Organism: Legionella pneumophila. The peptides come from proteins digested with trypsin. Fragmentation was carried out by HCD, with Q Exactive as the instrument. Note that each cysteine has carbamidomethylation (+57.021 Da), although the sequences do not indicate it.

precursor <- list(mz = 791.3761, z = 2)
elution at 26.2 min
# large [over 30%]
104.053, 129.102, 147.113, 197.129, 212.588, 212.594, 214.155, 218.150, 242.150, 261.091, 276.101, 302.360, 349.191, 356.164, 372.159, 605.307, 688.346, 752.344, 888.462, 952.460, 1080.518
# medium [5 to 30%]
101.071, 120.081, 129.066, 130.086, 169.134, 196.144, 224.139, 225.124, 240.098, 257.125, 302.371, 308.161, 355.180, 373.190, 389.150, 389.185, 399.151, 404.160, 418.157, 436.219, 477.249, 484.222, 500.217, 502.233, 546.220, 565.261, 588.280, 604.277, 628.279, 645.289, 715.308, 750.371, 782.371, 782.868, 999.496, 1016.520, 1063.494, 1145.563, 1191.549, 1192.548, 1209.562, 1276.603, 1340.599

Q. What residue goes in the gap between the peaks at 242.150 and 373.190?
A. Observed 131.040, residue mass 131.040, matched to methionine (M).

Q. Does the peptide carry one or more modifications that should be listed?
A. Yes, this peptide carries deamidation on Q4 and oxidation on M8.

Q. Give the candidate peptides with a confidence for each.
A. QLMQ[+0.9840]QSIM[+15.9949]QQMAK [very strong]

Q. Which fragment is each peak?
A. 101.071 a1 | 104.053 Imm-M | 129.102 y1-H2O | 130.086 y1-NH3 | 147.113 y1 | 214.155 a2 | 218.150 y2 | 224.139 b2-H2O | 225.124 b2-NH3 | 242.150 b2 | 257.125 int(QQ) | 261.091 int(MQ[+0.9840]) | 276.101 int(M[+15.9949]Q) | 349.191 y3 | 355.180 b3-H2O | 356.164 b3-NH3 | 373.190 b3 | 389.150 int(MQ[+0.9840]Q) | 389.185 int(IM[+15.9949]Q) | 404.160 int(M[+15.9949]QQ) | 477.249 y4 | 484.222 b4-H2O | 502.233 b4 | 588.280 y5-NH3 | 605.307 y5 | 688.346 y6-CH4SO | 752.344 y6 | 782.371 prec-H2O 2+ | 782.868 prec-NH3 2+ | 888.462 y8-CH4SO | 952.460 y8 | 1016.520 y9-CH4SO | 1063.494 y9-NH3 | 1080.518 y9 | 1145.563 y10-CH4SO | 1191.549 y10-H2O | 1209.562 y10 | 1276.603 y11-CH4SO | 1340.599 y11

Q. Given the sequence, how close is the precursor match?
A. The calculated m/z equals 791.3753; accordingly, the error equals +1.0 ppm.

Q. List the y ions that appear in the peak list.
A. y1, y2, y3, y4, y5, y6, y8, y9, y10 and y11.